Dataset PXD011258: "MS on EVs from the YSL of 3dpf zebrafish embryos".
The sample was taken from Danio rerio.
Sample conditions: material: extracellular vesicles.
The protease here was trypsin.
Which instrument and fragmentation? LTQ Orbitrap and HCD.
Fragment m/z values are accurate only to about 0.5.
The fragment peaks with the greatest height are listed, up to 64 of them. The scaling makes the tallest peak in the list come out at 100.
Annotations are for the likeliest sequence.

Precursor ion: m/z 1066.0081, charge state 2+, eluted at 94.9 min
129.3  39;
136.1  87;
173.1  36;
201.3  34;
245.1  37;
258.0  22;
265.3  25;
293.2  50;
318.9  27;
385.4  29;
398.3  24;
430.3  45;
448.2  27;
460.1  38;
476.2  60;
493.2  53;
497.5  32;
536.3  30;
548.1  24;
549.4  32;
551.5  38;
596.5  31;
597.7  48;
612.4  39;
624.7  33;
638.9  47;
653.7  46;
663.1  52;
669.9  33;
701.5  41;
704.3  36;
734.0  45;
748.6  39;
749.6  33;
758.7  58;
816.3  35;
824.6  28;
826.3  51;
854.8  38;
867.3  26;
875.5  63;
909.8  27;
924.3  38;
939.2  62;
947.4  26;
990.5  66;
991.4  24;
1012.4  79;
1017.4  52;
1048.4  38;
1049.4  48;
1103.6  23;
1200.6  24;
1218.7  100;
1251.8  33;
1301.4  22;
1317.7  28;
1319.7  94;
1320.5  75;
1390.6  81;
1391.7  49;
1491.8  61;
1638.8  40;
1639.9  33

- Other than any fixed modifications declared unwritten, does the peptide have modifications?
  No.

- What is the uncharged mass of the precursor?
  The neutral mass is 2130.002 Da, from (m/z − 1.00728) × 2.

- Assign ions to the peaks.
  476.2 = y4; 704.3 = y6 +EV; 875.5 = y8 +GN; 990.5 = y9 +D; 1103.6 = y10 +I; 1218.7 = y11 +D; 1319.7 = y12 +T; 1390.6 = y13 +A; 1491.8 = y14 +T; 1638.8 = y15 +F; 201.3 = b2 +SI; 493.2 = b4 +YE; 258.0 = y2-H2O; 1200.6 = y11-H2O; 173.1 = a2; 136.1 = imm. Y; 991.4 = y9 13C; 1320.5 = y12 13C; 1391.7 = y13 13C; 1639.9 = y15 13C

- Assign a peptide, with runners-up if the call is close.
  SIYEFTATDIDGNEVSLEK 99%